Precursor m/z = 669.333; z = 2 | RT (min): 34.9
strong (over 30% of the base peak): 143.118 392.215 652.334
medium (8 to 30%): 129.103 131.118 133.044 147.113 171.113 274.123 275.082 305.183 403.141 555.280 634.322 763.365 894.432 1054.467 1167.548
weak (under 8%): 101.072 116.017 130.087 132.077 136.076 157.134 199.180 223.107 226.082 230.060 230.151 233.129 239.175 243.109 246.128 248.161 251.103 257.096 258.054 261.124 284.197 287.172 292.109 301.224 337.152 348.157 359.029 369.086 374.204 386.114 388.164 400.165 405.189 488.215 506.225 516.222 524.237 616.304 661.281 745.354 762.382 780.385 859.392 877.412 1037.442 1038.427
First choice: GILC(cam)NQPYSGTK
Confidence: secure
Calculated mass: 1336.6445 Da
Intensity explained: 85%
Backbone bonds with an ion: 10 of 11
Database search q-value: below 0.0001
Neutral mass: 1336.651 Da
Ion assignments: {"y1": 147.113, "y2": 248.161, "y3": 305.183, "y4": 392.215, "y5": 555.280, "y6": 652.334, "y7": 780.385, "y8": 894.432, "y9": 1054.467, "y10": 1167.548, "b2": 171.113, "b3": 284.197, "y1-H2O": 129.103, "y1-NH3": 130.087, "y2-H2O": 230.151, "y3-H2O": 287.172, "y4-H2O": 374.204, "y6-H2O": 634.322, "y7-H2O": 762.382, "y7-NH3": 763.365, "y8-NH3": 877.412, "y9-NH3": 1037.442, "a2": 143.118, "internal YS-CO": 223.107, "internal PY-CO": 233.129, "internal NQ": 243.109, "internal LC(cam)-CO": 246.128, "internal YS": 251.103, "internal PY": 261.124, "internal LC(cam)": 274.123, "internal C(cam)N": 275.082, "internal PYS": 348.157, "internal LC(cam)N": 388.164, "internal C(cam)NQ": 403.141, "internal PYSGT": 506.225, "internal LC(cam)NQ": 516.222, "Imm-Q": 101.072, "Imm-C(cam)": 133.044, "Imm-Y": 136.076}

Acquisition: The sample: material: cell pellet. Proteins were subjected to digestion with trypsin. Note that the instrument was Q Exactive.